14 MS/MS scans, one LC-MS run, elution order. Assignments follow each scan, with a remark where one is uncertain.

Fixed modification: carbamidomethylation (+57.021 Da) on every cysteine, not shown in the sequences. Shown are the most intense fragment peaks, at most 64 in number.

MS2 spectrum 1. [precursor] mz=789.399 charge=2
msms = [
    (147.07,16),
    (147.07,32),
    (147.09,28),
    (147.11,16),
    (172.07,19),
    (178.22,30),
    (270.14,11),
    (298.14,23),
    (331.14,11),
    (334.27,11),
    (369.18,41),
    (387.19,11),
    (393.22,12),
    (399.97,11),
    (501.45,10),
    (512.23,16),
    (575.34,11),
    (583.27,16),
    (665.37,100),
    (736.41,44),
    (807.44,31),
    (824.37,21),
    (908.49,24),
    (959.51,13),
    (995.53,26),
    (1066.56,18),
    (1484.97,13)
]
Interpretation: [+42.0106]-TAPAEASTAAPGAPAPR
How sure: 90%
Assigned peaks:
  665.37 y7
  736.41 y8
  807.44 y9
  908.49 y10
  995.53 y11
  1066.56 y12
  512.23 b5
  583.27 b6
  824.37 b9-H2O
  298.14 int(PAE)
  369.18 int(APAE)

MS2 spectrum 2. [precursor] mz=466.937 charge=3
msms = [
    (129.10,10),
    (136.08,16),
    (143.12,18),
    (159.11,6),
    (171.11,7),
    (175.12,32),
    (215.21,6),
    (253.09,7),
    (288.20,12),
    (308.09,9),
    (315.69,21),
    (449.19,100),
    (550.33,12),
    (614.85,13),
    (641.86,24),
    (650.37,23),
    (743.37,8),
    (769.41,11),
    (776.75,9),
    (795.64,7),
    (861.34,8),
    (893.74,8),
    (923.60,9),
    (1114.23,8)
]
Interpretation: VAEVVRDLWRR
How sure: 99%
Assigned peaks:
  175.12 y1
  315.69 y4++
  550.33 y8++
  614.85 y9++
  650.37 y10++
  171.11 b2
  769.41 b7
  641.86 y10-NH3++
  143.12 a2

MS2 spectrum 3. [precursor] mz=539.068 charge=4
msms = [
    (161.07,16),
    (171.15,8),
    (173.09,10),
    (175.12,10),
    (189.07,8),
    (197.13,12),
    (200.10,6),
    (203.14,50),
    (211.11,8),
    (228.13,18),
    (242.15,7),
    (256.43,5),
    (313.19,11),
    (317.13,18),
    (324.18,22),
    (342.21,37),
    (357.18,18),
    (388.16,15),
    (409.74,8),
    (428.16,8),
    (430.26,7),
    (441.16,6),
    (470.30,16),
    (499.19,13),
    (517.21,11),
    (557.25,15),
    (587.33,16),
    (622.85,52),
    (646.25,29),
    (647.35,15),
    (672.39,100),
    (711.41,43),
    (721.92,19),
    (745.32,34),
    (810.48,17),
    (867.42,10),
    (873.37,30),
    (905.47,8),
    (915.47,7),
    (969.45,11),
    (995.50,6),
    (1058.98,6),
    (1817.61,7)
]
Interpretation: LLRDNVVVAQNLTVSSLRR
How sure: 90%
Assigned peaks:
  175.12 y1
  409.74 y7++
  587.33 y10++
  622.85 y11++
  672.39 y12++
  721.92 y13++
  711.41 b6
  810.48 b7
  313.19 int(NVV)
Probable co-eluting peptide: GMQAEEVQIA, 2+, precursor 538.26. Ions: b2 189.07, y2 203.14, b3 317.13, b4 388.16, y4 430.26, b5 517.21, b6 646.25, b7 745.32, b8 873.37

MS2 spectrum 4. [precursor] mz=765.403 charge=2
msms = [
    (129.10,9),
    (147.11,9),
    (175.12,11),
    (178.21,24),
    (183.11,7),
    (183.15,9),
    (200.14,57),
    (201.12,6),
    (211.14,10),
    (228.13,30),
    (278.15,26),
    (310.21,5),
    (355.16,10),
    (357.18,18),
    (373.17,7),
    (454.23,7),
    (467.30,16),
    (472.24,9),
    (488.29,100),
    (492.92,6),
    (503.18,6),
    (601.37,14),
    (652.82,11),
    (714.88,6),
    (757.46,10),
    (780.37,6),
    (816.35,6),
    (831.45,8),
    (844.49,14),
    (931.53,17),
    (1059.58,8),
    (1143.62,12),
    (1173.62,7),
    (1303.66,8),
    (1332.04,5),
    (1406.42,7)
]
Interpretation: NIENQSSGVIPIMK
How sure: 99%
Assigned peaks:
  147.11 y1
  278.15 y2
  488.29 y4
  601.37 y5
  757.46 y7
  844.49 y8
  931.53 y9
  1059.58 y10
  1173.62 y11
  228.13 b2
  357.18 b3
  129.10 y1-H2O
  200.14 a2
  183.15 int(IP-CO)
  211.14 int(IP)
  310.21 int(VIP)

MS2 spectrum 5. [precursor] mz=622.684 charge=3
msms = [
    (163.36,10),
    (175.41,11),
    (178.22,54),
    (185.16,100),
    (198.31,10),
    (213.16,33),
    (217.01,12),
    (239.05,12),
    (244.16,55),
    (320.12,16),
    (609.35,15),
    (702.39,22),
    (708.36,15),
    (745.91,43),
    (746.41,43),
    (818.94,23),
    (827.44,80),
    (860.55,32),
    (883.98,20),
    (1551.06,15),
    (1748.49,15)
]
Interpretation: VLYSSVNFKDALALTPK
How sure: 90%
Assigned peaks:
  244.16 y2
  609.35 y11++
  702.39 y13++
  745.91 y14++
  827.44 y15++
  883.98 y16++
  213.16 b2
  185.16 a2
  746.41 y14++ M+1

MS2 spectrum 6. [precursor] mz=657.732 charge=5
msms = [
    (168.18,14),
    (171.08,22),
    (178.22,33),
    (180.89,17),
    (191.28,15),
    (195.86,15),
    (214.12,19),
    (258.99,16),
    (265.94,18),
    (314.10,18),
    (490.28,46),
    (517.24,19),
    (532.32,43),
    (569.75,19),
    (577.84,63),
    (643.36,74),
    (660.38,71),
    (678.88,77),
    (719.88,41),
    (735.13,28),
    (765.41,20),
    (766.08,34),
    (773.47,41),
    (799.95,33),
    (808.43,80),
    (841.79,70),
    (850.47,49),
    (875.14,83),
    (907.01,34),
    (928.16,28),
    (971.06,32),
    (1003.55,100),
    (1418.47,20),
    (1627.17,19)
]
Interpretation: ESDGDGTTVESEHKLTEIAMGVRNPVMLIR
How sure: 90%
Assigned peaks:
  532.32 y4
  577.84 y10++
  643.36 y11++
  678.88 y12++
  799.95 y14++
  850.47 y15++
  907.01 y16++
  971.06 y17++
  765.41 y20+++
  808.43 y21+++
  875.14 y23+++
  314.10 b3-H2O
Probable co-eluting peptide: AAAVTELGLPAFR, 2+, precursor 658.37. Ions: b3 214.12, y4 490.28, y6 660.38, y7 773.47, y9 1003.55

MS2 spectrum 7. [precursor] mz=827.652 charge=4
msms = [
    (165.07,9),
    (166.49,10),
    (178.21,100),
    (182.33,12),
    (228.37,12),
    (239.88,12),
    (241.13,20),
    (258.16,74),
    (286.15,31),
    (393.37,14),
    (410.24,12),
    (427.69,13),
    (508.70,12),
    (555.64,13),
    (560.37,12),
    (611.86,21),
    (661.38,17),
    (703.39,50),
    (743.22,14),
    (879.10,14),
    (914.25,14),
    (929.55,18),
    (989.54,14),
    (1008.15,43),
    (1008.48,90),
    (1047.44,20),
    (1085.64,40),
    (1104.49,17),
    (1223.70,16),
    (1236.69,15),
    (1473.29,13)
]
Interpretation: WVASDDCETEHGAAAALSDVHGVLIPGGFGIR
How sure: 60%
Assigned peaks:
  703.39 y7
  929.55 y9
  1085.64 y11
  611.86 y12++
  661.38 y13++
  989.54 y21++
  1008.15 y30+++
  286.15 b2
  258.16 a2
  1008.48 y30+++ M+1

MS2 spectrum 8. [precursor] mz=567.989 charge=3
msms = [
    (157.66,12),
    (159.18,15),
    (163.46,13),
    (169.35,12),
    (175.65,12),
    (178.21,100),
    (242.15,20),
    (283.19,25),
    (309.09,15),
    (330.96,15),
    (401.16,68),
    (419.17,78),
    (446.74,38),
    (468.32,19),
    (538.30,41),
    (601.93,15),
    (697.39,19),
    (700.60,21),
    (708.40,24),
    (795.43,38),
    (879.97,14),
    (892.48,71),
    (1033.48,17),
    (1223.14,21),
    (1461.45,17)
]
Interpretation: VAAILNDLPSAVYISR
How sure: 90%
Assigned peaks:
  538.30 y4
  708.40 y6
  795.43 y7
  892.48 y8
  446.74 y8++
  242.15 b3
  468.32 b5
  697.39 b7

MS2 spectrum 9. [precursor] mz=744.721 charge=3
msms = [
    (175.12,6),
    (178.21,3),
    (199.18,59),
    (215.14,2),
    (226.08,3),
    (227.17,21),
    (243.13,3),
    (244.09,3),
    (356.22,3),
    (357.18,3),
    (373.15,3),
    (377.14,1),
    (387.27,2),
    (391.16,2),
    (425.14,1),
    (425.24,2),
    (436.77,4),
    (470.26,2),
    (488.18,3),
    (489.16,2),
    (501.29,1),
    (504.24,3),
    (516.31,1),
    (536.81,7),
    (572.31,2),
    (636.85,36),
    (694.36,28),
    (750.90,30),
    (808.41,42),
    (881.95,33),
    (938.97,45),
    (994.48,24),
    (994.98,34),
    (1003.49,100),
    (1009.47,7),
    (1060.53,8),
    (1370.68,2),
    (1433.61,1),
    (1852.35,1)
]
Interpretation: LIENFDIDAEAESLREVIR
How sure: 99%
Assigned peaks:
  175.12 y1
  387.27 y3
  516.31 y4
  436.77 y7++
  501.29 y8++
  536.81 y9++
  636.85 y11++
  694.36 y12++
  750.90 y13++
  808.41 y14++
  881.95 y15++
  938.97 y16++
  1003.49 y17++
  227.17 b2
  356.22 b3
  470.26 b4
  1370.68 y12-NH3
  994.48 y17-H2O++
  994.98 y17-NH3++
  199.18 a2
  215.14 int(IE-CO)
  226.08 int(EN-H2O)
  243.13 int(IE)
  244.09 int(EN)
  357.18 int(IEN)
  373.15 int(ENF-H2O)
  377.14 int(NFD)
  391.16 int(ENF)
  504.24 int(IENF)

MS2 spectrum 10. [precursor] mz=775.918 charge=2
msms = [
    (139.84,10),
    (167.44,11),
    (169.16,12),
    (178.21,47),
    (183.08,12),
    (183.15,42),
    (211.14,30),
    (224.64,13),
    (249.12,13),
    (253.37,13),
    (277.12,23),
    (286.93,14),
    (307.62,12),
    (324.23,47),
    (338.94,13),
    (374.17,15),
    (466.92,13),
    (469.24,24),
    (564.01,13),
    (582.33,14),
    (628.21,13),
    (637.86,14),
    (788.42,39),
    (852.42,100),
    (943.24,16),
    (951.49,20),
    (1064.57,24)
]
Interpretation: EFPILVPTGVGFM[+15.9949]K
How sure: 90%
Assigned peaks:
  852.42 y8
  951.49 y9
  1064.57 y10
  637.86 y12++
  277.12 b2
  374.17 b3
  788.42 y8-CH4SO
  469.24 b4-H2O
  582.33 b5-H2O
  249.12 a2
  183.15 int(PI-CO)
  211.14 int(PI)
  324.23 int(PIL)

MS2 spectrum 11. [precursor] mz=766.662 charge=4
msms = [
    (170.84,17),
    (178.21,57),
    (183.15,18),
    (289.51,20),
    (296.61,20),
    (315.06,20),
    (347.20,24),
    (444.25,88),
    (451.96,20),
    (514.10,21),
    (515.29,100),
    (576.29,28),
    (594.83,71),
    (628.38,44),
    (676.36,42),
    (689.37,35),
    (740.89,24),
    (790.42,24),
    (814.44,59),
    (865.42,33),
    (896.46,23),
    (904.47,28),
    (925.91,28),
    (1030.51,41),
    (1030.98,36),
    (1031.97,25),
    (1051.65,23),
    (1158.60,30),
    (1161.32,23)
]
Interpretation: TTHHLFQPLLYQVATGIISEGEIAPATR
How sure: 90%
Assigned peaks:
  347.20 y3
  444.25 y4
  515.29 y5
  628.38 y6
  814.44 y8
  1030.51 y10
  865.42 b7
  594.83 b10++
  676.36 b11++
  904.47 b16++

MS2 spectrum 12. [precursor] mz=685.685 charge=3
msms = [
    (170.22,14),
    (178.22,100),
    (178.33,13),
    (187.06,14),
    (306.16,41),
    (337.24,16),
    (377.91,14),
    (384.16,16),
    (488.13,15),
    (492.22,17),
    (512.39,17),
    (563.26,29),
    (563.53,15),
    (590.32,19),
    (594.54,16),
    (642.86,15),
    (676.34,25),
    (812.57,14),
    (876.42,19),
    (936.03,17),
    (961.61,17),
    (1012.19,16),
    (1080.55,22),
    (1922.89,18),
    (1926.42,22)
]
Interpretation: LPQIPATTEEVEALAADMR
How sure: 90%
Assigned peaks:
  306.16 y2
  492.22 y4
  563.26 y5
  676.34 y6
  876.42 y8
  1080.55 b10

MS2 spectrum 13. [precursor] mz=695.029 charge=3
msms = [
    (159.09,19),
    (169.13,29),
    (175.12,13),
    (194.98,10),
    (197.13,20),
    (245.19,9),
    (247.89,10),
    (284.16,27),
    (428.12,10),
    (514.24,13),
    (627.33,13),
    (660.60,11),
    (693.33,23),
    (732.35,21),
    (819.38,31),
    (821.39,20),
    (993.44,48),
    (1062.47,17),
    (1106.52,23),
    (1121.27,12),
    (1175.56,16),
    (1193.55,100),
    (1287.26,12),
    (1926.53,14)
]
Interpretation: EVAEVVAPILGWSVEDVDR
How sure: 90%
Assigned peaks:
  175.12 y1
  732.35 y6
  819.38 y7
  1062.47 y9
  1175.56 y10
  627.33 b6
  159.09 W immonium

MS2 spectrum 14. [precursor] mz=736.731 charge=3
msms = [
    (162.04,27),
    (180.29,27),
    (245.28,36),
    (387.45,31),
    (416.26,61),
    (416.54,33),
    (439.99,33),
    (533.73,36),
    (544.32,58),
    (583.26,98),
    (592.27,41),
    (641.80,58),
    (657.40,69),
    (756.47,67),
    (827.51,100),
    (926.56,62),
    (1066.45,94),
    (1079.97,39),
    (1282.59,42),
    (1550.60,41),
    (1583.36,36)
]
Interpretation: RYFNTDAESVVVAVLQGLAR
How sure: 90%
Assigned peaks:
  416.26 y4
  544.32 y5
  657.40 y6
  756.47 y7
  827.51 y8
  926.56 y9
  592.27 b10++
  1282.59 b11
  641.80 b11++
  1066.45 b9-H2O
  533.73 b9-H2O++
  583.26 b10-H2O++

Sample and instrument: Organism(s): Mycolicibacterium smegmatis. The sample: material: cells; genotype: CarD-FLAG; treatment: anhydrotetracycline induction; dose: 1 ng/mL anhydrotetracycline; time: stationary phase (24 h); medium: Middlebrook 7H9 with 0.2% glycerol and 0.05% Tween 80; extract: anti-FLAG immunoprecipitation eluate. The proteins had been digested by trypsin. Note that the data were acquired on Orbitrap Fusion Lumos with HCD fragmentation.